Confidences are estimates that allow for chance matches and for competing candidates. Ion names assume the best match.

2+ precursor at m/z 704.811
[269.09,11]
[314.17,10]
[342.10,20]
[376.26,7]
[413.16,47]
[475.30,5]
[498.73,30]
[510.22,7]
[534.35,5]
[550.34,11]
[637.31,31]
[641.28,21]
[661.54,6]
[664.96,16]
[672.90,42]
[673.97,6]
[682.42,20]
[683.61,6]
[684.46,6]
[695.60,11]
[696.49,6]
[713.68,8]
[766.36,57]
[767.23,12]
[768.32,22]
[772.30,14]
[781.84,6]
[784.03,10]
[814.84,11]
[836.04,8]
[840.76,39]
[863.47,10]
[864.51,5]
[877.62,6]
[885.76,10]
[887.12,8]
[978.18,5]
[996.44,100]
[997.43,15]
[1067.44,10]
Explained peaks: 314.17 a2, 342.10 b2, 413.16 b3, 498.73 y8 2+, 510.22 b4, 534.35 y9 2+, 550.34 y4, 637.31 y5, 641.28 b5, 695.60 precursor-H2O 2+, 768.32 y6, 772.30 b6, 996.44 y8, 997.43 y8 13C, 1067.44 y9
First choice: C(+125.05)LAPMMSEVM(+15.99)R
Conf.: firm
Calculated mass: 1407.6019 Da
Bond coverage: 6 of 10
Protein match: Trifunctional enzyme subunit alpha, mitochondrial (Hadha, Q8BMS1)
Organism: Mus musculus
Residues whose order the peaks leave open: C1-L2, E8-R11

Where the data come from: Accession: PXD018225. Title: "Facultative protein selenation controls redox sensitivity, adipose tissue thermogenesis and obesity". The origin of the sample is Mus musculus. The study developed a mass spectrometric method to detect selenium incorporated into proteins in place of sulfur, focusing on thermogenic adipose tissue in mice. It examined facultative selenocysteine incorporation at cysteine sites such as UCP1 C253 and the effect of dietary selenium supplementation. Peptides were produced with trypsin as the protease. Instrument and fragmentation method: LTQ Orbitrap Velos, CID. Fragment masses are of low resolution, good to about 0.5 m/z.